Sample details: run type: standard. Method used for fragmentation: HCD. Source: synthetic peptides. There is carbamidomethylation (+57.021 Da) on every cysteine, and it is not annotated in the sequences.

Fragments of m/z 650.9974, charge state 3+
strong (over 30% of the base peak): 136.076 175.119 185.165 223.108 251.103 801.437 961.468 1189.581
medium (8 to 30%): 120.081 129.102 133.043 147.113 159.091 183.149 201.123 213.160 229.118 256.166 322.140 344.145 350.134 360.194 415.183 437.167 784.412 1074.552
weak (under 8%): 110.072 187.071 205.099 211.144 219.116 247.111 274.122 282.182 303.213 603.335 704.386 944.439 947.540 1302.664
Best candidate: LVSYADIDICPTNWKR (secure, 99%)
Mods: only the fixed ones
Elemental formula: C87H135N23O26S
Share of listed intensity explained: 86%
Cleavages seen: 10 of 15
Precursor neutral mass: 1949.970 Da
Order not fixed by the main ion series: L1-V2, S3-D6, N13-W14
Interpreted peaks:
- 133.043: imm C(cam)
- 136.076: imm Y
- 159.091: imm W
- 175.119: y1
- 185.165: a2
- 187.071: int(AD)
- 201.123: int(DI-CO)
- 213.160: b2
- 223.108: int(SY-CO)
- 229.118: int(DI)
- 251.103: int(SY)
- 274.122: int(IC)
- 282.182: b3-H2O
- 303.213: y2
- 322.140: int(SYA)
- 344.145: int(DID)
- 350.134: int(YAD)
- 415.183: int(ADID)
- 437.167: int(SYAD)
- 603.335: y4
- 704.386: y5
- 784.412: y6-NH3
- 801.437: y6
- 944.439: y7-NH3
- 961.468: y7
- 1074.552: y8
- 1189.581: y9
- 1302.664: y10